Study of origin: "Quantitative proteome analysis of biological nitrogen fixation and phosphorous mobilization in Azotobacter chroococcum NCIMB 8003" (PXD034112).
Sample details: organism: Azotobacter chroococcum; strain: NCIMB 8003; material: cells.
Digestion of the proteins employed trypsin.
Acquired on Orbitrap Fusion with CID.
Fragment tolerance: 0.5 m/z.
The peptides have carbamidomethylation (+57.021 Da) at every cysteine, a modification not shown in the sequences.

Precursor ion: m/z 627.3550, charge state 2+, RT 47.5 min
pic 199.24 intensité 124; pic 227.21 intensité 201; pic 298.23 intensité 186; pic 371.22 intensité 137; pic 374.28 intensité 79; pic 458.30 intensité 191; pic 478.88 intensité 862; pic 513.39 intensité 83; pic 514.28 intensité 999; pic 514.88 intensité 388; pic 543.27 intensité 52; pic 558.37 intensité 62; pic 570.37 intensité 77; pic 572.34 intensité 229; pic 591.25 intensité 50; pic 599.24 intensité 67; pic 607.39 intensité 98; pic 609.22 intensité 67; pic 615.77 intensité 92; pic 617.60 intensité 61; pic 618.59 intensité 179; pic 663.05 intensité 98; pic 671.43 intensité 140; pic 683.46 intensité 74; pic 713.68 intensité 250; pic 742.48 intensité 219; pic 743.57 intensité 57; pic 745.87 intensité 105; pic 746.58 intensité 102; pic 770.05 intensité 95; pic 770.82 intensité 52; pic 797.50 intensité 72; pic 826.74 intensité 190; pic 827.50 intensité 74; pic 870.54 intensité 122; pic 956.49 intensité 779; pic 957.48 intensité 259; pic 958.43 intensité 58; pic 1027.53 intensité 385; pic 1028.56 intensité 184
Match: LIAPDDAALQAR (prob. 0.90)
PTMs: none
Chemical formula: C54H92N16O18
Calculated monoisotopic mass: 1252.6776 Da
Precursor error: +14.3 ppm
Intensity explained: 58%
Bonds covered: 4 of 11
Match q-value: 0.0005
Precursor neutral mass: 1252.695 Da
Peaks accounted for:
pic 199.24 intensité 124 <a2>; pic 227.21 intensité 201 <b2>; pic 298.23 intensité 186 <b3>; pic 371.22 intensité 137 <n/a>; pic 374.28 intensité 79 <y3>; pic 458.30 intensité 191 <n/a>; pic 478.88 intensité 862 <y9^2+>; pic 513.39 intensité 83 <n/a>; pic 514.28 intensité 999 <y10^2+>; pic 514.88 intensité 388 <n/a>; pic 543.27 intensité 52 <n/a>; pic 558.37 intensité 62 <y5>; pic 570.37 intensité 77 <n/a>; pic 572.34 intensité 229 <n/a>; pic 591.25 intensité 50 <n/a>; pic 599.24 intensité 67 <n/a>; pic 607.39 intensité 98 <b6-H2O>; pic 609.22 intensité 67 <n/a>; pic 615.77 intensité 92 <n/a>; pic 617.60 intensité 61 <n/a>; pic 618.59 intensité 179 <precursor-H2O^2+>; pic 663.05 intensité 98 <n/a>; pic 671.43 intensité 140 <n/a>; pic 683.46 intensité 74 <n/a>; pic 713.68 intensité 250 <n/a>; pic 742.48 intensité 219 <n/a>; pic 743.57 intensité 57 <n/a>; pic 745.87 intensité 105 <n/a>; pic 746.58 intensité 102 <n/a>; pic 770.05 intensité 95 <n/a>; pic 770.82 intensité 52 <n/a>; pic 797.50 intensité 72 <n/a>; pic 826.74 intensité 190 <n/a>; pic 827.50 intensité 74 <n/a>; pic 870.54 intensité 122 <n/a>; pic 956.49 intensité 779 <y9>; pic 957.48 intensité 259 <y9 isotope>; pic 958.43 intensité 58 <n/a>; pic 1027.53 intensité 385 <y10>; pic 1028.56 intensité 184 <y10 isotope>